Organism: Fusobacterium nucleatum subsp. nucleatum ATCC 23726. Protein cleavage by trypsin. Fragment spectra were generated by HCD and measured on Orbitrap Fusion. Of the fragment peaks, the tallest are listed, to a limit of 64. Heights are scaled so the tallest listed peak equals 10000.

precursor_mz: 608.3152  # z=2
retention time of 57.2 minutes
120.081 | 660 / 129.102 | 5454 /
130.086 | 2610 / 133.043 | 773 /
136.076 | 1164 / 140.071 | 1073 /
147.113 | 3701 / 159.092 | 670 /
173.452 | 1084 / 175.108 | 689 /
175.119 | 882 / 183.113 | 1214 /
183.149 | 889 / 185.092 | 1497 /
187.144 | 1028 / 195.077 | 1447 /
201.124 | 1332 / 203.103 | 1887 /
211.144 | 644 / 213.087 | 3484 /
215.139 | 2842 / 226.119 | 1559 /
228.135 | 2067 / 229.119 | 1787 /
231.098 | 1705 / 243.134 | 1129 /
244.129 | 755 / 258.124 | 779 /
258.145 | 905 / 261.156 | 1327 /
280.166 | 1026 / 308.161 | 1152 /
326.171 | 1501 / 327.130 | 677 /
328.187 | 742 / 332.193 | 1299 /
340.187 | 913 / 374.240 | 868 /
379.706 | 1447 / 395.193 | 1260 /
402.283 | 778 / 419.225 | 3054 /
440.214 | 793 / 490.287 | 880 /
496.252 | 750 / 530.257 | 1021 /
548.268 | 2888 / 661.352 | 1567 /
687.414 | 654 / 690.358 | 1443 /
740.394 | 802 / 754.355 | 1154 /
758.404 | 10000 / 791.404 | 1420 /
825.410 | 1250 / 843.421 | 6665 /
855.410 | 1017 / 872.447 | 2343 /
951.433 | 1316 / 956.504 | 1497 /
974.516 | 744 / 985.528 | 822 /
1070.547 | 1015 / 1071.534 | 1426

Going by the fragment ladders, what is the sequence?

Taking the precursor at m/z 608.3152 with its charge of 2+, we get a neutral mass of 1214.616 Da.

Beginning at water plus a proton (19.018), read the y ions from the C-terminus:
y1 147.113: +128.095 = K
y3 332.193: +185.080 = a gap that could be A + N, or G + Q
y4 419.225: +87.032 = S
y5 548.268: +129.043 = E
y6 661.352: +113.084 = L/I
y7 758.404: +97.052 = P
y8 872.447: +114.043 = N
y9 985.528: +113.081 = L/I
What remains between the final y ion and the whole peptide (MH+)? 230.10 = a gap that could be E + T, or M + V

These steps get as far as [230.10 Da]LNPLES[185.080 Da]K, leaving the gaps open. L stands for leucine or isoleucine, which have the same mass.

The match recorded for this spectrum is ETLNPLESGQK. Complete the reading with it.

230.10 = ET (calculated 230.090)
185.080 = GQ (calculated 185.080)
The whole peptide comes to 1214.614 Da, against 1214.616 measured.

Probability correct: 0.99
Explained peaks:
| m/z | ion |
|---|---|
| 129.10 | y1-18 |
| 130.09 | y1-17 |
| 147.11 | y1 |
| 183.15 | int PL-28 |
| 187.14 | int TL-28 |
| 203.10 | a2 |
| 211.14 | int PL |
| 213.09 | b2-18 |
| 215.14 | int TL |
| 228.14 | int LN |
| 231.10 | b2 |
| 243.13 | int LE |
| 258.15 | y2-17 |
| 326.17 | b3-18 |
| 332.19 | y3 |
| 340.19 | int PLE |
| 379.71 | y7^2 |
| 419.23 | y4 |
| 440.21 | b4-18 |
| 530.26 | y5-18 |
| 548.27 | y5 |
| 661.35 | y6 |
| 740.39 | y7-18 |
| 758.40 | y7 |
| 872.45 | y8 |
| 985.53 | y9 |